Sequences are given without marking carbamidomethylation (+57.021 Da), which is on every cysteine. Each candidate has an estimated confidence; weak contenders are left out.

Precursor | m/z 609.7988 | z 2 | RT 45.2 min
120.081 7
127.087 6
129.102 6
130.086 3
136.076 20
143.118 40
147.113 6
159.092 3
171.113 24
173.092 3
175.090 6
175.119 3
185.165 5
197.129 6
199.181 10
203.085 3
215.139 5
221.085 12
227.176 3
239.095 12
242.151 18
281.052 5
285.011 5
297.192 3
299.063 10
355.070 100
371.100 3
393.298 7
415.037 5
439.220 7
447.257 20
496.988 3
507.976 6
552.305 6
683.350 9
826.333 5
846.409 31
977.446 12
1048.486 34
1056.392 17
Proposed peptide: AVAMYMLYEK
Assignment confidence: 0.99
Calculated mass: 1217.5825 Da
Mass error: +0.5 ppm
Matched intensity: 46%
Identified fragments:
ion	m/z
y1-H2O	129.102
y1-NH3	130.086
Y immonium	136.076
a2	143.118
y1	147.113
b2	171.113
internal-AM-CO	175.090
internal-AM	203.085
b3	242.151
y3	439.220
y4	552.305
y5	683.350
y6	846.409
y7	977.446
y8	1048.486

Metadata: Sample: Homo sapiens. Method used for fragmentation: HCD.